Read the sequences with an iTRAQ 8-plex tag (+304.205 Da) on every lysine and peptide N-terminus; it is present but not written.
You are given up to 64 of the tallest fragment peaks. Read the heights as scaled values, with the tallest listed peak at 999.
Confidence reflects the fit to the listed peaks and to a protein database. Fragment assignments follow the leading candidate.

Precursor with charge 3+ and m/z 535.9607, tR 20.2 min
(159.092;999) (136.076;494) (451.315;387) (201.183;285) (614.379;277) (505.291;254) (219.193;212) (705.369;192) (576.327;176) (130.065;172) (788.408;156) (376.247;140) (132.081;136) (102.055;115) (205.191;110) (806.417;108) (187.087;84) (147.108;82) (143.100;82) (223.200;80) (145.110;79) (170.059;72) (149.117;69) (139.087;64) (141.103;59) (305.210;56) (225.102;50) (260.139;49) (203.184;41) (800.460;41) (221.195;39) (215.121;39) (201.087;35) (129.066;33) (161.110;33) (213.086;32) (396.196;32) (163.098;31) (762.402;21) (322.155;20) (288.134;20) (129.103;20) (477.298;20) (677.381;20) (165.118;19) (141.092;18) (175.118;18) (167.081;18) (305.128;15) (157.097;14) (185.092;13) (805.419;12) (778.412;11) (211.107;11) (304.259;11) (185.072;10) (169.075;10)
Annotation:
m/z 451.315: y1 +K
m/z 614.379: y2 +Y
m/z 800.460: y3 +W
m/z 376.247: b1 +A
m/z 505.291: b2 +E
m/z 576.327: b3 +A
m/z 705.369: b4 +E
m/z 806.417: b5 +T
m/z 788.408: b5-H2O
m/z 477.298: a2
m/z 201.087: int EA
m/z 260.139: int TW-CO
m/z 288.134: int TW
m/z 102.055: immonium E
m/z 136.076: immonium Y
m/z 159.092: immonium W
m/z 305.210: cleaved tag
Suggested sequence: AEAETWYK, 99%
Molecular formula: C60[13C]14H112N16[15N]2O21
Backbone bonds with an ion: 7 of 7
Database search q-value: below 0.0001
Order taken from the database: none

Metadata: Organism of origin: Acanthochromis polyacanthus. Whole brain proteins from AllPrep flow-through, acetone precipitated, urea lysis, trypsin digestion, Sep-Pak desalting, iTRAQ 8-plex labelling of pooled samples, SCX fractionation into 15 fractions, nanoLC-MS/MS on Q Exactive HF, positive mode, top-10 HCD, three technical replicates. Sample details: material: whole brain; time: juvenile, 5 weeks old; extract: protein, tryptic peptides, SCX fractionated; mixed channels: control and elevated CO2 (short-term, long-term, inter-generational) for sensitive and tolerant parental phenotypes. The digest was prepared with trypsin. Acquisition was done on Q Exactive HF.